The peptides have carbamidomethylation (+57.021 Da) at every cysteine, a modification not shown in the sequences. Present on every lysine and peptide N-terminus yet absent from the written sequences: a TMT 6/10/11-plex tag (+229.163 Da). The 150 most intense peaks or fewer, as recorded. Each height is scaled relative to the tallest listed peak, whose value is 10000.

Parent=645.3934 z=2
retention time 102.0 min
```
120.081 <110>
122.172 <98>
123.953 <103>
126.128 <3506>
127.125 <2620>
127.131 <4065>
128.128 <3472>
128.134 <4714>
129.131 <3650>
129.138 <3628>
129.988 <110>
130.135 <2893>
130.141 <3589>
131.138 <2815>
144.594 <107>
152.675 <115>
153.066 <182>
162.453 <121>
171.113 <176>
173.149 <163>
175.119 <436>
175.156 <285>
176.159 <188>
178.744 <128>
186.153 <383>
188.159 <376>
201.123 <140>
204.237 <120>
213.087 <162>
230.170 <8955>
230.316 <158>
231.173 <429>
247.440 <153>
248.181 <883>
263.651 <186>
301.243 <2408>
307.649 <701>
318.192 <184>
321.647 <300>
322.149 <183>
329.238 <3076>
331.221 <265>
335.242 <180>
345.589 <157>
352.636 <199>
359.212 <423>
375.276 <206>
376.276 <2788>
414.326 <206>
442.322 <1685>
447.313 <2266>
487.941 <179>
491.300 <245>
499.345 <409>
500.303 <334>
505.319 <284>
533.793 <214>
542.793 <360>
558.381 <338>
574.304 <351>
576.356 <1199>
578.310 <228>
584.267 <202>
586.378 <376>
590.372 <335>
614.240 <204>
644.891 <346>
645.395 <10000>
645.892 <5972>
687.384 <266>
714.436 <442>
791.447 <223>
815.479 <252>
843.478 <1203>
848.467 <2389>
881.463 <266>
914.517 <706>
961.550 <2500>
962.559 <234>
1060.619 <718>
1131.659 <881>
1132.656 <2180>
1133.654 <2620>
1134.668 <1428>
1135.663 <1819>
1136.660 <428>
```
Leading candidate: VLGSQEAK (confident)
PTMs: only the fixed ones
Formula: C51[13C]8H102N12[15N]2O17
Calculated monoisotopic mass: 1288.7756 Da
Error: -2.6 ppm
Intensity explained: 80%
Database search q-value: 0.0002
Protein: EH domain-binding protein 1-like protein 1 (EHBP1L1, Q8N3D4)
Location: 911-918
Observed mass: 1288.772 Da
Marked peaks:
645.395: precursor^2
230.170: tag ion
645.892: precursor^2 isotope
128.134: tag reporter
127.131: tag reporter
129.131: tag reporter
129.138: tag reporter
130.141: tag reporter
126.128: tag reporter
128.128: tag reporter
329.238: b1
130.135: tag reporter
131.138: tag reporter
376.276: y1
127.125: tag reporter
961.550: y7
301.243: a1
848.467: y6
447.313: y2
442.322: b2
843.478: b6
576.356: y3
914.517: b7
714.436: b5
231.173: tag ion isotope
499.345: b3
586.378: b4
558.381: a4
687.384: y4-17
815.479: a6
962.559: y7 isotope
791.447: y5
414.326: a2
171.113: internal LG

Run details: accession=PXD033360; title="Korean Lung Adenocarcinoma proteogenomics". Organism of origin: Homo sapiens. Sample conditions: material: lung tissue; clinical group: never-smoker lung adenocarcinoma without EGFR or ALK alteration; extract: tryptic peptides, high-pH reversed-phase fraction, global proteome; fraction: 4. Enzyme used for proteolysis: trypsin. MS2 spectra: HCD, acquired on Q Exactive.